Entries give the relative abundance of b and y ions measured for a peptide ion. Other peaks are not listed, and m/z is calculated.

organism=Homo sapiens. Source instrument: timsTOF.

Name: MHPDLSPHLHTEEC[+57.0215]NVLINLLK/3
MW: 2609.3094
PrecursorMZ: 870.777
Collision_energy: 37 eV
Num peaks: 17
269.107 37 b2
366.159 55 b3
373.281 88 y3
487.324 43 y4
600.408 35 y5
633.806 100 b11²⁺
681.302 43 b6
698.327 57 b12²⁺
713.492 47 y6
926.603 56 y8
1005.962 47 b17²⁺
1065.572 43 y18²⁺
1123.086 34 y19²⁺
1171.612 88 y20²⁺
1176.067 60 b20²⁺
1215.677 60 y10
1344.719 20 y11

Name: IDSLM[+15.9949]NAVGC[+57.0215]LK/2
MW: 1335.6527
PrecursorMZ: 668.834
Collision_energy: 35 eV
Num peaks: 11
229.118 13 b2
260.197 28 y2
316.150 22 b3
429.234 22 b4
576.317 10 y5
761.350 100 b7
761.397 15 y7
908.433 22 y8
1077.470 5 b10
1108.549 16 y10
1223.576 20 y11

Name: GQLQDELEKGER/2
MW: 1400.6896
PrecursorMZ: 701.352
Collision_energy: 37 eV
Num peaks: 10
361.183 100 y3
489.278 92 y4
542.257 77 b5
618.321 86 y5
671.299 95 b6
731.405 57 y6
860.447 58 y7
975.474 36 y8
1103.533 52 y9
1216.617 83 y10

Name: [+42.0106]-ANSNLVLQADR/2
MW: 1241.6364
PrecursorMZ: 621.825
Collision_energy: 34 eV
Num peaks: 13
361.183 56 y3
429.173 55 b4
489.242 58 y4
542.257 59 b5
602.326 44 y5
641.325 50 b6
701.394 24 y6
754.409 28 b7
814.478 38 y7
928.521 100 y8
1015.553 33 y9
1068.532 50 b10
1129.596 6 y10

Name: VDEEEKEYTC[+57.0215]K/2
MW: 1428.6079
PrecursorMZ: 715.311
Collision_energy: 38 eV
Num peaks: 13
215.103 38 b2
408.191 71 y3
473.188 74 b4
571.254 31 y4
602.230 49 b5
700.297 63 y5
828.392 83 y6
859.368 100 b7
957.435 68 y7
1022.431 62 b8
1086.477 24 y8
1123.479 32 b9
1215.520 20 y9

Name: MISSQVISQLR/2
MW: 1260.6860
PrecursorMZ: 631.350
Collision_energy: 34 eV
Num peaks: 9
245.132 99 b2
416.262 78 y3
503.294 100 y4
616.378 64 y5
646.323 69 b6
715.446 53 y6
843.505 53 y7
930.537 69 y8
1017.569 83 y9

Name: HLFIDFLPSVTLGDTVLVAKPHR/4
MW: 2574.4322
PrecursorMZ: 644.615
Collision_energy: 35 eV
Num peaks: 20
354.219 72 y6²⁺
398.219 63 b3
409.231 50 y3
511.303 34 b4
537.326 38 y4
568.333 41 y10²⁺
596.844 40 y11²⁺
608.363 32 y5
626.330 27 b5
653.385 52 y12²⁺
703.909 95 y13²⁺
707.431 48 y6
753.444 43 y14²⁺
773.398 36 b6
820.515 24 y7
845.486 100 y16²⁺
886.482 48 b7
919.584 30 y8
1132.638 52 b21²⁺
1192.680 29 y11

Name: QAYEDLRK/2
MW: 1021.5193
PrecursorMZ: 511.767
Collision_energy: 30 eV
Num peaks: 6
416.298 52 y3
531.325 29 y4
660.367 100 y5
823.431 37 y6
876.421 33 b7
894.468 29 y7